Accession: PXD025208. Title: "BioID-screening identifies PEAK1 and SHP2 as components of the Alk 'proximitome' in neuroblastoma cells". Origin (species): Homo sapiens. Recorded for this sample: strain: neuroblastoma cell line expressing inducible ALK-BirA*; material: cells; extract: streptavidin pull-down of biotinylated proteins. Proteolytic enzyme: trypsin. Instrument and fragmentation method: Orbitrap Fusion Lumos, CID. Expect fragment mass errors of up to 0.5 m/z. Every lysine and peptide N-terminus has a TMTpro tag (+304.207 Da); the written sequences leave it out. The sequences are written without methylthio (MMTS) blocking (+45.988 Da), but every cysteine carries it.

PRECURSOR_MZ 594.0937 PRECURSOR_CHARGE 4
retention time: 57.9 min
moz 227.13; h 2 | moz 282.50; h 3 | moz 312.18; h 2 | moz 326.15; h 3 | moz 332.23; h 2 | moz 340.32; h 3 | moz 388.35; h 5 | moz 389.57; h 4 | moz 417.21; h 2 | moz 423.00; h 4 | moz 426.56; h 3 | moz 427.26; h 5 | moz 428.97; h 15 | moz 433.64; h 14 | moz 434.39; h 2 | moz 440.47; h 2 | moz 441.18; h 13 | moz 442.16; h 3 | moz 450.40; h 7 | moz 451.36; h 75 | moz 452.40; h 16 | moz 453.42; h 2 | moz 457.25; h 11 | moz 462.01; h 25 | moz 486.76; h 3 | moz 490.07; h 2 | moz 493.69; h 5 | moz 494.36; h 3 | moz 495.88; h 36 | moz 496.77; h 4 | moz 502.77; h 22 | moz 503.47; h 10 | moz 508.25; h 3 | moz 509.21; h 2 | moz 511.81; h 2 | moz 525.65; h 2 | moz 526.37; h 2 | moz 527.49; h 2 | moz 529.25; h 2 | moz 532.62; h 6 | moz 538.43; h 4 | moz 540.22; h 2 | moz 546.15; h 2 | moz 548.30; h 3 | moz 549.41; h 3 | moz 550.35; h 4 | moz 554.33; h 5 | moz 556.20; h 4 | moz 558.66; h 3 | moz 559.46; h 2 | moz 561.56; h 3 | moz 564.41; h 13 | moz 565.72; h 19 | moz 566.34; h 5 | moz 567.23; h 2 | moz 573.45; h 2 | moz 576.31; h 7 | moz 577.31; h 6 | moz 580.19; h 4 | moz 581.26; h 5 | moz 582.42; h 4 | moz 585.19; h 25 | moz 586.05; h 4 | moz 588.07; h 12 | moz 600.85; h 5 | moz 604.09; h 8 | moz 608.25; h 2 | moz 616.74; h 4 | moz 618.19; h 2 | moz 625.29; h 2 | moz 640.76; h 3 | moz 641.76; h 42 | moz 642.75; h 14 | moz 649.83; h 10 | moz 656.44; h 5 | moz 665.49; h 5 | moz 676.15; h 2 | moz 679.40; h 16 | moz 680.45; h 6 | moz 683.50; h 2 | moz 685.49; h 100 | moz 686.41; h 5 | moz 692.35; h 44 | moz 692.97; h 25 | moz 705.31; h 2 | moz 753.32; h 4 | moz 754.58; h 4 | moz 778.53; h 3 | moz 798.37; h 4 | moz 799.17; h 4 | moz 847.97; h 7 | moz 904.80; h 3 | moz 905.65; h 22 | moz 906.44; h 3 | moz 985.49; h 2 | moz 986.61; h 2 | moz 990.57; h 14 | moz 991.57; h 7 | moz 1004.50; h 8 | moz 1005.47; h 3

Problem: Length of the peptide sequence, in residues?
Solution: 13 residues in total.

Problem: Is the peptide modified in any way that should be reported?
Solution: Yes, the peptide carries oxidation on M1.

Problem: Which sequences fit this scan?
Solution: M[Oxidation]EGDLKAPEVDIK
Match confidence: 99%

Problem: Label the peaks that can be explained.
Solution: 451.36 = y1; 452.40 = y1 isotope; 502.77 = y6++; 564.41 = y2; 581.26 = b2; 641.76 = y12+++; 649.83 = b6++; 679.40 = y3; 680.45 = y3 isotope; 685.49 = b7++; 753.32 = b4; 778.53 = y4; 847.97 = b10++; 905.65 = b11++

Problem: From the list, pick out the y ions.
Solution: y1, y2, y3, y4, y6 and y12.